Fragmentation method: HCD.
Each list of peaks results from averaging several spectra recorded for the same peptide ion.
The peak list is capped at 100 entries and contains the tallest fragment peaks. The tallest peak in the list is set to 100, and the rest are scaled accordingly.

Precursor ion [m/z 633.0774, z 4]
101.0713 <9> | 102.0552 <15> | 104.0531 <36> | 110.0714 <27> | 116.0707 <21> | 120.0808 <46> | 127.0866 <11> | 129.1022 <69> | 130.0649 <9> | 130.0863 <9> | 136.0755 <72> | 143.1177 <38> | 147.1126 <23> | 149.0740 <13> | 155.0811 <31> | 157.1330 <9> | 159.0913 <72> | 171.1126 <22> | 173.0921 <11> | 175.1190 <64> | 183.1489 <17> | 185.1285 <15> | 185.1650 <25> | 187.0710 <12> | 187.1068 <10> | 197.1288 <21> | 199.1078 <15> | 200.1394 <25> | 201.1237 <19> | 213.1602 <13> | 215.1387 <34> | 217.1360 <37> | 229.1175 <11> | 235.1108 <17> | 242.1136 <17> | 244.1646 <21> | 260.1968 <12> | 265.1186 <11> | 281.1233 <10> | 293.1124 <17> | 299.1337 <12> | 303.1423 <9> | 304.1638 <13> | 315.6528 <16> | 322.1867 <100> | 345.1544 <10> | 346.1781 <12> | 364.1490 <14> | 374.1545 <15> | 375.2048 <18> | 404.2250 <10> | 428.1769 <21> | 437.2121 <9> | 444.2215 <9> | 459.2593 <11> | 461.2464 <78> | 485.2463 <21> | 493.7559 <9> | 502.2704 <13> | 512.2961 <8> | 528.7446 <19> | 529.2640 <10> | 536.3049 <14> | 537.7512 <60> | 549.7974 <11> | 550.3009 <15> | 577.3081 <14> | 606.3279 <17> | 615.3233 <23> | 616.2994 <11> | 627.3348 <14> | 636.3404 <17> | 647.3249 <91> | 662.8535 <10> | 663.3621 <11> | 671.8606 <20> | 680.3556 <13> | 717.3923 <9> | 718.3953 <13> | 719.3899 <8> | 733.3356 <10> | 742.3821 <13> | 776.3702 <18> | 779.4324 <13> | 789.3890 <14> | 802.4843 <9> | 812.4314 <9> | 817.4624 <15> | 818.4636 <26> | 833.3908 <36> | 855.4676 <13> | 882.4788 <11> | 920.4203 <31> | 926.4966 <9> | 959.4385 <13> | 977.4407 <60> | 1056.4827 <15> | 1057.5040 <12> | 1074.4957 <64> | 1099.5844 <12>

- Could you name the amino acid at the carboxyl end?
  Arginine (R).

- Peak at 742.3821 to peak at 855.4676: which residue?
  The observed gap, 113.0855, agrees with the residue mass of leucine or isoleucine (L/I), 113.0841.

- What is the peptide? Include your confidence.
  1. RVNDKELMITAALPGSGEWGTQR: high

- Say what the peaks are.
  101.0713: immonium Q | 102.0552: immonium E | 104.0531: immonium M | 120.0808: b(2)-17^2 | 127.0866: int(PG-28) | 155.0811: int(PG) | 157.1330: int(AL-28) | 159.0913: immonium W | 173.0921: int(TA) | 175.1190: y(1) | 185.1285: int(AL) | 187.0710: int(GE) | 197.1288: int(IT-18) | 215.1387: int(IT) | 242.1136: int(PGS) | 299.1337: int(PGSG) | 315.6528: y(5)-17^2 | 345.1544: int(WGT) | 346.1781: int(MIT) | 404.2250: y(3) | 428.1769: int(PGSGE) | 444.2215: y(4)-17 | 459.2593: int(LMIT) | 461.2464: y(4) | 485.2463: b(4) | 493.7559: b(8)^2 | 502.2704: int(KELM) | 528.7446: y(10)-18^2 | 537.7512: y(10)^2 | 550.3009: b(9)^2 | 627.3348: b(11)-18^2 | 636.3404: b(11)^2 | 647.3249: y(5) | 662.8535: b(12)-18^2 | 663.3621: b(12)-18^2 isotope | 671.8606: b(12)^2 | 742.3821: b(6) | 776.3702: y(6) | 833.3908: y(7) | 855.4676: b(7) | 920.4203: y(8) | 959.4385: y(9)-18 | 977.4407: y(9) | 1056.4827: y(10)-18 | 1074.4957: y(10) | 1099.5844: b(9)

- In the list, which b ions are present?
  b4, b6, b7, b8, b9, b11 and b12.